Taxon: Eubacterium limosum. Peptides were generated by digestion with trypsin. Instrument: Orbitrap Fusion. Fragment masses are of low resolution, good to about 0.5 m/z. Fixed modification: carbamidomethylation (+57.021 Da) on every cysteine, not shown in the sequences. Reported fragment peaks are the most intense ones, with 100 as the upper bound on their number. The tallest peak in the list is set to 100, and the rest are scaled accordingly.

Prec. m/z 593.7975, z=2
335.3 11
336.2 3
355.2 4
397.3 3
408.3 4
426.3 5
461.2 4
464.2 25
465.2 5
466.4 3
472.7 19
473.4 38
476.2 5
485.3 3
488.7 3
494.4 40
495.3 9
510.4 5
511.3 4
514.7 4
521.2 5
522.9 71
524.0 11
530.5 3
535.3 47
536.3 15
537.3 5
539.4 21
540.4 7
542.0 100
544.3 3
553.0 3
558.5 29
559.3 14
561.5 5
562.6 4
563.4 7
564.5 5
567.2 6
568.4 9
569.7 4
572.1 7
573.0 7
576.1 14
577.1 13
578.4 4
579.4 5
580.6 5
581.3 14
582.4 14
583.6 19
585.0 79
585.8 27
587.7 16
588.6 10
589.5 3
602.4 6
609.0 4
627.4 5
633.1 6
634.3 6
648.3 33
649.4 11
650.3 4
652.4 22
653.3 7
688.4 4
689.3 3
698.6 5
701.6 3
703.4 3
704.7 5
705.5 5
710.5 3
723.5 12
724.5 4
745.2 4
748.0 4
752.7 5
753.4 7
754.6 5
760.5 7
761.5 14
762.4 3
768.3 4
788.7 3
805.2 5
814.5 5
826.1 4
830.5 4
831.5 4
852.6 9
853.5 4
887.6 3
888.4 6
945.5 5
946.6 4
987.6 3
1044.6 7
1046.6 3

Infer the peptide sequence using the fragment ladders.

The precursor, m/z 593.7975 with charge state 2+, has neutral mass 1185.580 Da.

From the C-terminus, the y series, with water plus one proton (19.018) as its origin:
y2 335.3: +316.3 = a gap that fits C(+57.02) + R (order open)
y3 464.2: +128.9 = E
y4 535.3: +71.1 = A
y5 648.3: +113.0 = L/I
y6 761.5: +113.2 = L/I
y8 987.6: +226.1 = a gap that fits E + P, or L/I + L/I (order open)
y9 1044.6: +57.0 = G
Intact peptide (MH+) less the final y ion: 142.0 = a mass that would fit A + A

b series, N-terminal residue first, counted from a proton (1.007):
b 426.3: +425.3 = a gap that this step does not resolve
b 539.4: +113.1 = L/I
b 652.4: +113.0 = L/I
b 723.5: +71.1 = A
b 852.6: +129.1 = E
Delta mass, final b ion to full peptide (MH+ minus water): 316.0 = a gap that fits C(+57.02) + R (order open)

From these steps alone: (142.0 Da)G(226.1 Da)LLAE(316.3 Da). L = Leu or Ile.

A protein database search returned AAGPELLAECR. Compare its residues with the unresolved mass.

AA weighs 142.074, for the gap of 142.0.
PE weighs 226.095, for the gap of 226.1.
C(cam)R weighs 316.132, for the gap of 316.3.
Its calculated mass is 1185.581 Da, and the precursor gives 1185.580.

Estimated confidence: near certain
Peak assignments: 335.3 (y2) | 464.2 (y3) | 535.3 (y4) | 648.3 (y5) | 761.5 (y6) | 987.6 (y8) | 494.4 (y8++) | 1044.6 (y9) | 522.9 (y9++) | 558.5 (y10++) | 426.3 (b5) | 539.4 (b6) | 652.4 (b7) | 723.5 (b8) | 852.6 (b9) | 408.3 (b5-H2O) | 705.5 (b8-H2O) | 585.0 (precursor-H2O++) | 465.2 (y3 M+1) | 536.3 (y4 M+1) | 540.4 (b6 M+1) | 649.4 (y5 M+1) | 653.3 (b7 M+1) | 724.5 (b8 M+1) | 762.4 (y6 M+1) | 853.5 (b9 M+1)